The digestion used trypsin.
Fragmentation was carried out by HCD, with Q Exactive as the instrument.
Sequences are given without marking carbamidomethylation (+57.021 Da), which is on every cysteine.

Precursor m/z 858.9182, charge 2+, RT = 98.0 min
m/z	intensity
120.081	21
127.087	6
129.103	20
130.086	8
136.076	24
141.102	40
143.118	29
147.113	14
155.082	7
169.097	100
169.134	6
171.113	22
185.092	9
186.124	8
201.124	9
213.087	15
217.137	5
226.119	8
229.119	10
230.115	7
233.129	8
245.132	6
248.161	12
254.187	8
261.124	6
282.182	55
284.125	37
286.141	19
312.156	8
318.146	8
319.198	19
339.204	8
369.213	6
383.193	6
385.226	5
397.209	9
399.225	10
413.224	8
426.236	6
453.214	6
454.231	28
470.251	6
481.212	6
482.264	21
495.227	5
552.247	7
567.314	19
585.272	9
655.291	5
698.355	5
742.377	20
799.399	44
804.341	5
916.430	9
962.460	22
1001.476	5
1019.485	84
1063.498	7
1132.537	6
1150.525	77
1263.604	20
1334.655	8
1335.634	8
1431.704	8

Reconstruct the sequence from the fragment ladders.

Precursor neutral mass is 1715.822 Da (m/z 858.9182, charge state 2+).

y ions in order from the C-terminus, measured from water plus a proton (19.018):
y1 147.113: +128.095 = K
y2 248.161: +101.048 = T
y3 319.198: +71.037 = A
y4 482.264: +163.066 = Y
y6 742.377: +260.113 = a gap, perhaps L/I + M(+15.99), or P + Y
y7 799.399: +57.022 = G
y8 962.460: +163.061 = Y
y9 1019.485: +57.025 = G
y10 1150.525: +131.040 = M
y11 1263.604: +113.079 = L/I
y12 1334.655: +71.051 = A
y13 1431.704: +97.049 = P
Interval from the last y ion to the full peptide (MH+): 285.13 = a gap, perhaps E + R

b ions read from the N-terminal end; the starting point is a proton (1.007):
b2 171.113: +170.106 = a gap, perhaps A + V, or G + L/I
b3 286.141: +115.028 = D
b4 383.193: +97.052 = P
b5 454.231: +71.038 = A
b6 567.314: +113.083 = L/I
b7 698.355: +131.041 = M

These steps get as far as <170.106>DPALMGYG<260.113>YATK, leaving the gaps open. L stands for leucine or isoleucine, which have the same mass.

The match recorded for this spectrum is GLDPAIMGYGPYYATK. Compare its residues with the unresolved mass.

GL weighs 170.106, for the gap of 170.106.
PY weighs 260.116, for the gap of 260.113.
Total: 1715.823 Da calculated, 1715.822 Da from the precursor.

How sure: very high, 99%
Assigned peaks: 147.113: y1+, 248.161: y2+, 319.198: y3+, 482.264: y4+, 742.377: y6+, 799.399: y7+, 962.460: y8+, 1019.485: y9+, 1150.525: y10+, 1263.604: y11+, 1334.655: y12+, 1431.704: y13+, 171.113: b2+, 286.141: b3+, 383.193: b4+, 454.231: b5+, 567.314: b6+, 698.355: b7+, 129.103: y1-H2O+, 130.086: y1-NH3+, 1001.476: y9-H2O+, 143.118: a2+, 426.236: a5+, 127.087: internal GP-CO, 141.102: internal PA-CO, 155.082: internal GP, 169.097: internal PA, 185.092: internal DP-CO, 201.124: internal LD-CO, 213.087: internal DP, 217.137: internal IM-CO, 229.119: internal LD, 233.129: internal PY-CO, 245.132: internal IM, 261.124: internal PY, 282.182: internal PAI, 284.125: internal DPA, 318.146: internal YGP, 397.209: internal LDPA, 413.224: internal PAIM, 481.212: internal YGPY, 495.227: internal PYYA, 136.076: imm Y